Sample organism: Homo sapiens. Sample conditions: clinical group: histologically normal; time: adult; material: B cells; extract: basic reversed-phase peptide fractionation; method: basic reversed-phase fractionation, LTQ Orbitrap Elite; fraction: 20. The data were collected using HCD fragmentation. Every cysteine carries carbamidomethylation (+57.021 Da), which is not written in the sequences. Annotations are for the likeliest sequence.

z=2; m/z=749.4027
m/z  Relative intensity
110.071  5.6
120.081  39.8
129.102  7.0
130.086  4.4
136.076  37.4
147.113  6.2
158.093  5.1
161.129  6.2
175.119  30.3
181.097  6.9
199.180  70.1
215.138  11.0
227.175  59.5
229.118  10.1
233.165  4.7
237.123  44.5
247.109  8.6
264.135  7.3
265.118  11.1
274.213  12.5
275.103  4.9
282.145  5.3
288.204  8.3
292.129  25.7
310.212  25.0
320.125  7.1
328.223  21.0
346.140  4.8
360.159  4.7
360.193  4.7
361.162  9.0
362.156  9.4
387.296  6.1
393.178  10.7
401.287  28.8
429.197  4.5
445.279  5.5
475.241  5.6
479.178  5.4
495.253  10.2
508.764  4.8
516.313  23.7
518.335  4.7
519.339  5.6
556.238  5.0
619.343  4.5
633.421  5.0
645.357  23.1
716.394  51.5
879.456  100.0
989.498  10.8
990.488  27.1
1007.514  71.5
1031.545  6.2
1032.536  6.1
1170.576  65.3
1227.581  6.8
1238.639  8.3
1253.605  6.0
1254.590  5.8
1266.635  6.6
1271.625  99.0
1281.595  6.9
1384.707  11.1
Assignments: {"175.119": "y1", "288.204": "y2", "401.287": "y3", "516.313": "y4", "645.357": "y5", "716.394": "y6", "879.456": "y7", "1007.514": "y8", "1170.576": "y9", "1271.625": "y10", "1384.707": "y11", "227.175": "b2", "328.223": "b3", "619.343": "b5", "158.093": "y1-NH3", "989.498": "y8-H2O", "990.488": "y8-NH3", "495.253": "y8-H2O++", "1253.605": "y10-H2O", "1254.590": "y10-NH3", "310.212": "b3-H2O", "199.180": "a2", "215.138": "internal LT", "229.118": "internal DL", "237.123": "internal TY-CO", "247.109": "internal TY-H2O", "264.135": "internal YQ-CO", "265.118": "internal TY", "292.129": "internal YQ", "393.178": "internal TYQ", "429.197": "internal AEDL", "479.178": "internal YAED", "556.238": "internal TYQY", "136.076": "imm(Y)"}
Putative IDs:
1. ILTYQYAEDLIR [almost certain, 99%]
Calculated mass: 1496.7875 Da
Error: +2.2 ppm
Bond coverage: 11 of 11
Protein match: Haloacid dehalogenase-like hydrolase domain-containing 5 (HDHD5, Q9BXW7)
Observed mass: 1496.791 Da